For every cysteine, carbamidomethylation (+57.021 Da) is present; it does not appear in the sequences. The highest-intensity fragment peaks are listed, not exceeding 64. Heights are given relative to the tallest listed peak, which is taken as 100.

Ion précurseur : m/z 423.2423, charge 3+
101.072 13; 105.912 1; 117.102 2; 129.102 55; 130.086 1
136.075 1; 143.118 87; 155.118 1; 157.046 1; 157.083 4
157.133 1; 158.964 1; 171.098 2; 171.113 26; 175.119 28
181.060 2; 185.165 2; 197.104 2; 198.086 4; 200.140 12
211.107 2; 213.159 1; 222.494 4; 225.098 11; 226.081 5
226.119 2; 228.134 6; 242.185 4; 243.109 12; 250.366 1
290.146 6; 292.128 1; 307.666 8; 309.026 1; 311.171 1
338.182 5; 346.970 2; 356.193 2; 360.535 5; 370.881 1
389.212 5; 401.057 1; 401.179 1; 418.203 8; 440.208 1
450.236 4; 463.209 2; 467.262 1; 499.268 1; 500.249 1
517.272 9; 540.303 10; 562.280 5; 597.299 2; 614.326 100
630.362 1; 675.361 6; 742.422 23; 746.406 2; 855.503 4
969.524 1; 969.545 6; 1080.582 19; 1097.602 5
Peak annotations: y1 +R = 175.119, y2 +D = 290.146, y3 +V = 389.212, y4 +Q = 517.272, y5 +P = 614.326, y5^2 = 307.666, y6 +K = 742.422, y7 +I = 855.503, y8 +N = 969.545, y9 +Q = 1097.602, b2 +AV = 171.113, y4-18 = 499.268, y4-17 = 500.249, y5-17 = 597.299, y9-17 = 1080.582, y9-18^2 = 540.303, a2 = 143.118, internal VQ-28 = 200.140, internal PQ = 226.119, internal VQ = 228.134, internal IK = 242.185, internal QN = 243.109, internal QNI = 356.193, immonium Q = 101.072
ID: AVQNIKPQVDR
P(correct): 0.99
Modified residues: none | Precursor mass error: +0.5 ppm | Protein match: Adenosylhomocysteinase (BJF96_g5168, A0A2J8F7L7) | Location: 320-330 | Organism: Verticillium dahliae | Order not fixed by the main ion series: A1-V2

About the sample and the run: This sample is of Verticillium dahliae JR2 origin. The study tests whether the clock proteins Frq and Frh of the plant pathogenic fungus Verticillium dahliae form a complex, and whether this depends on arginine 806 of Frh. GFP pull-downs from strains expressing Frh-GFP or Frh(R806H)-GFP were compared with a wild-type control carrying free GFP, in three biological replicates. The sample: strain: JR2; material: mycelium; medium: simulated xylem medium; time: 2 days; extract: GFP pull-down eluate. Digestion protease: trypsin. The instrument in this experiment was Q Exactive HF. Multiply charged fragments may be listed at their singly charged m/z, since the data were charge-deconvoluted.